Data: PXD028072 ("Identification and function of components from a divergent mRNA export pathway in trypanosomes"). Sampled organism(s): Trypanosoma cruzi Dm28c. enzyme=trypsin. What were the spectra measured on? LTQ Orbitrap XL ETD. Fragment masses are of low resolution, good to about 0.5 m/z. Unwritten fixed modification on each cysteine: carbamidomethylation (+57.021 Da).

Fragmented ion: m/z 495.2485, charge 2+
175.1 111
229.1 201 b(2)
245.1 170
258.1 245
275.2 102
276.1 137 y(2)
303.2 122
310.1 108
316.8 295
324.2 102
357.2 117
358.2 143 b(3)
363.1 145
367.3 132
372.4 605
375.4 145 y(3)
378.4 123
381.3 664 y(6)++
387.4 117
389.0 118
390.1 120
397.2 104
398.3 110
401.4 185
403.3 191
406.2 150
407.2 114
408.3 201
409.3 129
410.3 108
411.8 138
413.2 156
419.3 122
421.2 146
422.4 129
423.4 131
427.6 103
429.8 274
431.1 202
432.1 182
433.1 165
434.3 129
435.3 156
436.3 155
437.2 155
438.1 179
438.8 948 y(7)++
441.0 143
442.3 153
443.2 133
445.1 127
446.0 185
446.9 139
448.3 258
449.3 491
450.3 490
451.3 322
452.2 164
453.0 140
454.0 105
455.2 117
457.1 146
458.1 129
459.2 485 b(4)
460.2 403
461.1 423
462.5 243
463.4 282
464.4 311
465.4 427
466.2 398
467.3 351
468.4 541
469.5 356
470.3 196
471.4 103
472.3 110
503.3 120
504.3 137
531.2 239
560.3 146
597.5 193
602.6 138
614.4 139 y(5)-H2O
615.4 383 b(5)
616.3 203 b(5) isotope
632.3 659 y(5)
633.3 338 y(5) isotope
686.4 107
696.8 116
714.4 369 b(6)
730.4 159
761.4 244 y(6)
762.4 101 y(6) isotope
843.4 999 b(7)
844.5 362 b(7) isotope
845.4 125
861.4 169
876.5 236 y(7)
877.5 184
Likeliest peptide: [Acetyl]-ADETRVEK
Confidence: very strong
Mods: acetylation on the N-terminus; Molecular formula: C40H68N12O17; Mass error: -0.1 ppm; Intensity explained: 30%; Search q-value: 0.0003